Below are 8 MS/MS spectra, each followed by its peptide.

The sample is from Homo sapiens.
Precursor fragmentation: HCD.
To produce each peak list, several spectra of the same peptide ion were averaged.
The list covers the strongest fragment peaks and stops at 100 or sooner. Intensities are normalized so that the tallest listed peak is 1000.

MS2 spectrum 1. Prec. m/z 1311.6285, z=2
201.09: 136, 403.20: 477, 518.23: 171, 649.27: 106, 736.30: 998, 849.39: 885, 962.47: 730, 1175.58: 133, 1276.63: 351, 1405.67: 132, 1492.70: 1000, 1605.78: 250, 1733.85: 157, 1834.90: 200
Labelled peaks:
403.20,y3
518.23,y4
649.27,y5
736.30,y6
849.39,y7
962.47,y8
1175.58,y10
1276.63,y11
1405.67,y12
1492.70,y13
1605.78,y14
1733.85,y15
1834.90,y16
201.09,b2
Putative peptide: AELSQMQTQISETNVILSMDNNR
Conf.: 0.99
Other possibilities: none found

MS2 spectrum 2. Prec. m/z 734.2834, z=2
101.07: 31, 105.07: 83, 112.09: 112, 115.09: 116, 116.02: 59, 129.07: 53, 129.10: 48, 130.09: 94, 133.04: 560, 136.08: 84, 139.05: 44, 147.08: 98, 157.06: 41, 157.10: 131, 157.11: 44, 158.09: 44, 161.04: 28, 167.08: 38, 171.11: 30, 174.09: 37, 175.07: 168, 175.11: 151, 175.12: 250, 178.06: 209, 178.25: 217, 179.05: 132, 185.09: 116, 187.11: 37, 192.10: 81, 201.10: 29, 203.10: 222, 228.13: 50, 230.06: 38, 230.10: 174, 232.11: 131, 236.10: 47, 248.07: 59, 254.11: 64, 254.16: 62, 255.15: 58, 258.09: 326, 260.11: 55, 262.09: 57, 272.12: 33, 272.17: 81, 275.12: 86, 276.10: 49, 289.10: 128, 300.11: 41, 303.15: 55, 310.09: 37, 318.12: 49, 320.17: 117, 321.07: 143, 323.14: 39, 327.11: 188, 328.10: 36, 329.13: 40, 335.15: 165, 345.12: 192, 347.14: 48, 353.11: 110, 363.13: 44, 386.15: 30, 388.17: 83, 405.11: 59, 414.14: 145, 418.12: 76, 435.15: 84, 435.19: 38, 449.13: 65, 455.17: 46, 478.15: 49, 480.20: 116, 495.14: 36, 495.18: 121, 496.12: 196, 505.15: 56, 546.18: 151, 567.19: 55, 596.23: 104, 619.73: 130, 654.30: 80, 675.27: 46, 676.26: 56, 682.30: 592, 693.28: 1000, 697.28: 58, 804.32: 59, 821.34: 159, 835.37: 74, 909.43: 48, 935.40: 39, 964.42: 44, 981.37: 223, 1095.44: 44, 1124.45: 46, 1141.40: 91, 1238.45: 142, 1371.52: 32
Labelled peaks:
175.12,y1
335.15,y2
495.18,y3
596.23,y4
693.28,y5
821.34,y6
981.37,y7
1141.40,y8
157.11,y1-H2O
158.09,y1-NH3
318.12,y2-NH3
478.15,y3-NH3
675.27,y5-H2O
676.26,y5-NH3
804.32,y6-NH3
101.07,a1
386.15,internal-C(cam)QP
449.13,internal-C(cam)C(cam)Q
546.18,internal-C(cam)C(cam)QP
112.09,immonium R-NH3
133.04,immonium C(cam)
Putative peptide: QPTC(cam)C(cam)QPTC(cam)C(cam)R
Conf.: 0.85
Other possibilities: QTPC(cam)C(cam)QPTC(cam)C(cam)R, 0.15
These differ by one swap of neighbours.

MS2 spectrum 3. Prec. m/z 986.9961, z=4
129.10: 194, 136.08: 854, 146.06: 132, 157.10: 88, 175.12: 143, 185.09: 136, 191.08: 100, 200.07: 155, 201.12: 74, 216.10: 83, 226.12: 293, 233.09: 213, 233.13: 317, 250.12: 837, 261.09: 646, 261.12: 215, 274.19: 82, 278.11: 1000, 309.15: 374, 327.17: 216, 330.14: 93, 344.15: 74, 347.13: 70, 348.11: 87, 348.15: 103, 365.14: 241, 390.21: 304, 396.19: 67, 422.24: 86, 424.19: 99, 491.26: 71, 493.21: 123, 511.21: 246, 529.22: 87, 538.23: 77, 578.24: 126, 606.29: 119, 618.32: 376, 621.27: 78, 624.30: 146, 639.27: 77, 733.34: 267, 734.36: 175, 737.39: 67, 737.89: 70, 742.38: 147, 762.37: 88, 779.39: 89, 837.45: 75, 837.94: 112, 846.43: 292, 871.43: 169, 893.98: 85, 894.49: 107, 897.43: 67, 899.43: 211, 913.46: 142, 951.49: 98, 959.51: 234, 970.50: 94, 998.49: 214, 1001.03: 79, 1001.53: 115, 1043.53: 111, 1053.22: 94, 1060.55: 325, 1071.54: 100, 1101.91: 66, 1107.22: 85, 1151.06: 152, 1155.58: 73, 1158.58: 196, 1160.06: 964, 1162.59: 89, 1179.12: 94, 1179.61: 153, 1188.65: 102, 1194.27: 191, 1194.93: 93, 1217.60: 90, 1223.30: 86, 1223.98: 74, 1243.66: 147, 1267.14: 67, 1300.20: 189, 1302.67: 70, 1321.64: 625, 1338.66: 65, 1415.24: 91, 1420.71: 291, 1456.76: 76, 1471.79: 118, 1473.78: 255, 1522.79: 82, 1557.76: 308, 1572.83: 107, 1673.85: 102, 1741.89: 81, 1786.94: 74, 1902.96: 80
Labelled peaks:
175.12,y1
742.38,y6
871.43,y7
970.50,y8
1071.54,y9
1158.58,y10
1321.64,y11
1420.71,y12
1557.76,y13
779.39,y13 2+
1741.89,y15
1160.06,y20 2+
1267.14,y22 2+
1151.06,y20-H2O 2+
309.15,internal-PQT-H2O
327.17,internal-PQT
578.24,internal-PTYTD
136.08,immonium Y
Putative peptide: GDEIVMVIKDSPQTIPTYTDALHVYSTVEGYIAYR
Conf.: 0.90
Other possibilities: none found

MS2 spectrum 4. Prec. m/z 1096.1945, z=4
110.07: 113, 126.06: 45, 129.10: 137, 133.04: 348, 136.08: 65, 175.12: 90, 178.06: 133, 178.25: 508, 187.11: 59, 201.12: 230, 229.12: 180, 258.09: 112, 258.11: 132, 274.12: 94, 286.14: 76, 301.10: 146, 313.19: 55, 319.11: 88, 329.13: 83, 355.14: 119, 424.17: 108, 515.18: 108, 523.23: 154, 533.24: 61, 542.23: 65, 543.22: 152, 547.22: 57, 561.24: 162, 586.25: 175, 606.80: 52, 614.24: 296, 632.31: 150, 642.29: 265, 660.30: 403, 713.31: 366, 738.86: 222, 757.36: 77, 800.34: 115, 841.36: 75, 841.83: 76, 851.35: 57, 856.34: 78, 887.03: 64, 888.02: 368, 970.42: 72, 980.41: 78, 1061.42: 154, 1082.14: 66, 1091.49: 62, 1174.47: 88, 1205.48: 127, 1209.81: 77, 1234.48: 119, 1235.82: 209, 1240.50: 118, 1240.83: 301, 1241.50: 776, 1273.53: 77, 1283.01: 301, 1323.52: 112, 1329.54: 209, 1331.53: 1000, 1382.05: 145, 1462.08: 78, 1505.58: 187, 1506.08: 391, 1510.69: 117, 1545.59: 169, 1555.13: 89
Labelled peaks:
1545.59,y13
841.83,y14 2+
1234.48,y20 2+
1283.01,y21 2+
1331.53,y22 2+
888.02,y22 3+
1382.05,y23 2+
1505.58,y25 2+
1555.13,y26 2+
1241.50,y31 3+
229.12,b2
286.14,b3
547.22,b5
660.30,b6
757.36,b7
1174.47,b10
1273.53,b11
642.29,b6-H2O
201.12,a2
632.31,a6
187.11,internal-VS
258.09,internal-PC(cam)
274.12,internal-C(cam)L
301.10,internal-GTC(cam)-H2O
319.11,internal-GTC(cam)
355.14,internal-PPC(cam)
515.18,internal-PPC(cam)C(cam)
614.24,internal-PPC(cam)C(cam)V
713.31,internal-PPC(cam)C(cam)VV
110.07,immonium H
133.04,immonium C(cam)
136.08,immonium Y
1506.08,y25 2+ isotope
Putative peptide: VEGTC(cam)LPPC(cam)C(cam)VVSC(cam)TPPSC(cam)C(cam)QLHHAEASC(cam)C(cam)RPSYC(cam)GQ
Conf.: 0.90
Other possibilities: none found

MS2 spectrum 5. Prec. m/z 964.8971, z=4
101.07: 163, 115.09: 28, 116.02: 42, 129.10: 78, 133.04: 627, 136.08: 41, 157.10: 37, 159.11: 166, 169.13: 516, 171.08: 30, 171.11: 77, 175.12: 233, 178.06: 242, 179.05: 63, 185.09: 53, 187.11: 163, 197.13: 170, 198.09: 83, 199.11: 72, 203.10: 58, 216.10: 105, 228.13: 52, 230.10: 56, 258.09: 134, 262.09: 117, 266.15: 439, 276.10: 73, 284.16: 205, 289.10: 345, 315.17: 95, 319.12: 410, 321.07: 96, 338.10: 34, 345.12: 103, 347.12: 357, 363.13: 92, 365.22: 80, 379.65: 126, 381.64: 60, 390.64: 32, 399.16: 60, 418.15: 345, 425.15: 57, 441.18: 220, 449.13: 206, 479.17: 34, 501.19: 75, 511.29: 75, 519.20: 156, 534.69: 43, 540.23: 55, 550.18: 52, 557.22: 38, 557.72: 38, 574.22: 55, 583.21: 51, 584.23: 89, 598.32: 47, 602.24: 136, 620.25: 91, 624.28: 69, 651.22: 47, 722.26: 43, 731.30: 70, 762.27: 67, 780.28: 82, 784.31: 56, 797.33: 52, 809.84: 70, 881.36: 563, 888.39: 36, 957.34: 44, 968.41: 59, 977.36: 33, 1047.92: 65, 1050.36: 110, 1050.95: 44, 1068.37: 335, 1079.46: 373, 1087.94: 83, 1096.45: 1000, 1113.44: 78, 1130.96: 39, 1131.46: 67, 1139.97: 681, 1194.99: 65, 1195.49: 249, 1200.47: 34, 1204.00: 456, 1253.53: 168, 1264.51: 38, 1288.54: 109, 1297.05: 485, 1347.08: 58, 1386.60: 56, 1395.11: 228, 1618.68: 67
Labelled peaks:
175.12,y1
624.28,y5
784.31,y6
881.36,y7
441.18,y7 2+
1079.46,y9
540.23,y9 2+
1618.68,y14
809.84,y14 2+
1047.92,y17 2+
1096.45,y18 2+
731.30,y18 3+
1139.97,y19 2+
1204.00,y20 2+
1253.53,y21 2+
1395.11,y24 2+
347.12,b2
418.15,b3
519.20,b4
620.25,b5
780.28,b6
1068.37,b8
1087.94,y18-NH3 2+
1130.96,y19-H2O 2+
1131.46,y19-NH3 2+
1194.99,y20-H2O 2+
1195.49,y20-NH3 2+
1386.60,y24-NH3 2+
501.19,b4-H2O
602.24,b5-H2O
762.27,b6-H2O
1050.36,b8-H2O
133.04,a1
319.12,a2
157.10,internal-SP-CO
159.11,internal-VS-CO
169.13,internal-PV-CO
171.11,internal-PT-CO
185.09,internal-SP
187.11,internal-VS
197.13,internal-PV
198.09,internal-QS-H2O
199.11,internal-PT
203.10,internal-TT
216.10,internal-QS
228.13,internal-VQ
230.10,internal-PC(cam)-CO
258.09,internal-PC(cam)
262.09,internal-TC(cam)
266.15,internal-PVS-H2O
284.16,internal-PVS
289.10,internal-C(cam)Q
315.17,internal-SVQ
321.07,internal-C(cam)C(cam)
345.12,internal-SPC(cam)
363.13,internal-TTC(cam)
449.13,internal-C(cam)C(cam)Q
511.29,internal-PVSVQ
550.18,internal-TC(cam)C(cam)Q
574.22,internal-PC(cam)C(cam)R
598.32,internal-PVSVQS
101.07,immonium Q
Putative peptide: C(cam)WATTC(cam)C(cam)QPVSVQSPC(cam)C(cam)RPPC(cam)GQPTPC(cam)STTC(cam)R
Conf.: 0.99
Other possibilities: none found

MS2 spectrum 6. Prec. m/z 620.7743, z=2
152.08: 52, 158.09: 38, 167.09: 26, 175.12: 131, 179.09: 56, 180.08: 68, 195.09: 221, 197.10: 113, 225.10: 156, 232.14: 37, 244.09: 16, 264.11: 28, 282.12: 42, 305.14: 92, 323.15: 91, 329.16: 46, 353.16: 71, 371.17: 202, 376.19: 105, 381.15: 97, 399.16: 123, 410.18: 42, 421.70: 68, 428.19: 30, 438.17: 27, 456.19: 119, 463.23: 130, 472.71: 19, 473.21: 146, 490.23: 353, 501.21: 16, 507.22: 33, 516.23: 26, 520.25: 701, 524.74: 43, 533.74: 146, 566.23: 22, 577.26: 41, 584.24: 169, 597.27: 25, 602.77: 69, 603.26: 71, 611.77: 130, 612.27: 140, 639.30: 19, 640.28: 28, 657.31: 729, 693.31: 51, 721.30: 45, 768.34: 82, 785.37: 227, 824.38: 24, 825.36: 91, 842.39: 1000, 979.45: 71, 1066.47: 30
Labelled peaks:
175.12,y1
232.14,y2
376.19,y4
463.23,y5
520.25,y6
657.31,y7
329.16,y7 2+
785.37,y8
842.39,y9
421.70,y9 2+
979.45,y10
490.23,y10 2+
533.74,y11 2+
577.26,y12 2+
399.16,b4
456.19,b5
584.24,b6
721.30,b7
158.09,y1-NH3
639.30,y7-H2O
640.28,y7-NH3
768.34,y8-NH3
824.38,y9-H2O
825.36,y9-NH3
524.74,y11-H2O 2+
244.09,b3-H2O
381.15,b4-H2O
438.17,b5-H2O
566.23,b6-H2O
371.17,a4
428.19,a5
693.31,a7
611.77,p-H2O 2+
167.09,internal-HG-CO
195.09,internal-HG
197.10,internal-SH-CO
225.10,internal-SH
264.11,internal-SHG-H2O
282.12,internal-SHG
323.15,internal-HGQ
410.18,internal-SHGQ
612.27,p-H2O 2+ isotope
Putative peptide: SSSHGQHGSGSGR
Conf.: 0.99
Other possibilities: none found

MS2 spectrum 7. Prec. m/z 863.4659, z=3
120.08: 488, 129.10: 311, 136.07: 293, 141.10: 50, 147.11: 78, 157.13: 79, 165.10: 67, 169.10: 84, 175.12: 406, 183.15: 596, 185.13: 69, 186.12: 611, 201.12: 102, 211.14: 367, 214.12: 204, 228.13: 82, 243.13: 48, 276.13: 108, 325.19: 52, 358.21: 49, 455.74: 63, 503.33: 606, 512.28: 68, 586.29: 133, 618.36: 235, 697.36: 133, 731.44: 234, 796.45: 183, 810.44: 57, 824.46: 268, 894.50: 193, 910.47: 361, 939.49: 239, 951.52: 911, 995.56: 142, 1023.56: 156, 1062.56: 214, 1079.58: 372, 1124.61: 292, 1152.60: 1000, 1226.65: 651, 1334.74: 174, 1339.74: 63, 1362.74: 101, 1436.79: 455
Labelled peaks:
175.12,y1
503.33,y4
618.36,y5
731.44,y6
894.50,y7
951.52,y8
1079.58,y9
1226.65,y10
1339.74,y11
1436.79,y12
214.12,b2
586.29,b5
910.47,b8
455.74,b8 2+
1023.56,b9
512.28,b9 2+
1152.60,b10
1362.74,b12
1062.56,y9-NH3
186.12,a2
995.56,a9
1124.61,a10
1334.74,a12
183.15,internal-PI-CO
201.12,internal-SL
211.14,internal-PI
228.13,internal-IN
243.13,internal-LE
276.13,internal-FQ
325.19,internal-PIN
358.21,internal-PIF
120.08,immonium F
136.07,immonium Y
Putative peptide: NVDTRPINLEPIFQGYIDSLKR
Conf.: 0.99
Other possibilities: none found

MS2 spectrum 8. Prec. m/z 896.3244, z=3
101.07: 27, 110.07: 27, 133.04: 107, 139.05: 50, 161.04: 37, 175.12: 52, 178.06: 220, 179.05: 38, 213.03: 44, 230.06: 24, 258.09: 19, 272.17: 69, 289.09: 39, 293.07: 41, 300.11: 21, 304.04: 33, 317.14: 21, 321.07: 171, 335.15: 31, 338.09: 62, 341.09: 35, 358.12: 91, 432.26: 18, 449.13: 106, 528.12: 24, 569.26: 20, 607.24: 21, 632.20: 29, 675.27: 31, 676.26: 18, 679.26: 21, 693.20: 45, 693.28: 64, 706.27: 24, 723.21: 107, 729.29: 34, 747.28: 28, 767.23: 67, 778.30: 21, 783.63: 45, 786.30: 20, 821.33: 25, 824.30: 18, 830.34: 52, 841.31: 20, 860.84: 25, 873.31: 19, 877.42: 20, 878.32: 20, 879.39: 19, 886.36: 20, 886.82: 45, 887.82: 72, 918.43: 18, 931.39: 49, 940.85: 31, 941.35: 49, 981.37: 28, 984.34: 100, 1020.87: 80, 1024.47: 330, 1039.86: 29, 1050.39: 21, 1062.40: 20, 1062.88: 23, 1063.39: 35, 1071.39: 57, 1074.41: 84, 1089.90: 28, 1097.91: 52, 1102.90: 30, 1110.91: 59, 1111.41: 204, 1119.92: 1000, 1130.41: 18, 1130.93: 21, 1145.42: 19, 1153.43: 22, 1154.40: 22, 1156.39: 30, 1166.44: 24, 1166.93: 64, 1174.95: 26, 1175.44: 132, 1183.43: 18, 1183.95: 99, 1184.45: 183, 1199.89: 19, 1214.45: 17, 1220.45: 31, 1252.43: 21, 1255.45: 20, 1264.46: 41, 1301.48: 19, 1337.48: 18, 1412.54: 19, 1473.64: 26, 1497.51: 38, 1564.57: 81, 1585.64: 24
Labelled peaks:
175.12,y1
272.17,y2
569.26,y4
729.29,y5
830.34,y6
931.39,y7
1564.57,y12
860.84,y13 2+
940.85,y14 2+
1020.87,y15 2+
1071.39,y16 2+
1119.92,y17 2+
1183.95,y18 2+
321.07,b2
449.13,b3
1062.40,y16-H2O 2+
1062.88,y16-NH3 2+
1110.91,y17-H2O 2+
1111.41,y17-NH3 2+
1174.95,y18-H2O 2+
1175.44,y18-NH3 2+
1255.45,y19-NH3 2+
1199.89,b18-NH3 2+
133.04,a1
293.07,a2
289.09,internal-C(cam)Q
317.14,internal-C(cam)R
675.27,internal-PTC(cam)C(cam)R
101.07,immonium Q
110.07,immonium H
676.26,internal-PTC(cam)C(cam)R isotope
941.35,y14 2+ isotope
1063.39,y16-NH3 2+ isotope
1184.45,y18 2+ isotope
Putative peptide: C(cam)C(cam)QPTC(cam)C(cam)RPSC(cam)C(cam)ETTC(cam)C(cam)HPR
Conf.: 0.99
Other possibilities: none found